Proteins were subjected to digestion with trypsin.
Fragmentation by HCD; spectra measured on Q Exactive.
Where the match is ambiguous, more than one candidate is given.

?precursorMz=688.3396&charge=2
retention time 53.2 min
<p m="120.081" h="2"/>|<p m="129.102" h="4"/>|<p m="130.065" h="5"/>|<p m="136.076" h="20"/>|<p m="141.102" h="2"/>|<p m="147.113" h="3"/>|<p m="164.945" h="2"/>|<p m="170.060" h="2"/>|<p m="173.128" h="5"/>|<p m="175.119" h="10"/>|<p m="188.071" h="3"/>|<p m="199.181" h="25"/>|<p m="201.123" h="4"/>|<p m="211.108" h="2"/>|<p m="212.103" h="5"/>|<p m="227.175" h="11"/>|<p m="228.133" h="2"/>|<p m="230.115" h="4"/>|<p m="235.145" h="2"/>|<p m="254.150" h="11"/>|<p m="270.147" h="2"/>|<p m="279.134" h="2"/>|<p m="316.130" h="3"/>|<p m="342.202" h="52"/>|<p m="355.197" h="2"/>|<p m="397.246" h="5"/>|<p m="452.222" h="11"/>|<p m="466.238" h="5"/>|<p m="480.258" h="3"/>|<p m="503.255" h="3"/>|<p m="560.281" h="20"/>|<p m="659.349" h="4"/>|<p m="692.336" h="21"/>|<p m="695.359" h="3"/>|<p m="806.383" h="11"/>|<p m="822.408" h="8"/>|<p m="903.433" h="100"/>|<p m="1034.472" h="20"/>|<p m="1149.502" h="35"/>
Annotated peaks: y1 +R 175.119 | y3 +YQ 466.238 | y5 +PE 692.336 | y6 +N 806.383 | y7 +P 903.433 | y7++ 452.222 | y8 +M 1034.472 | y9 +D 1149.502 | b2 +IL 227.175 | b3 +D 342.202 | a2 199.181 | int PN 212.103 | imm. Y 136.076
First choice: ILDMPNPEYQR [very strong, 99%]
Modifications: none
Elemental formula: C60H94N16O19S
Theoretical neutral mass: 1374.6602 Da
Matched intensity: 75%
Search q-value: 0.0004
Measured neutral mass: 1374.665 Da
Order not shown by the fragments: P7-E8, Y9-Q10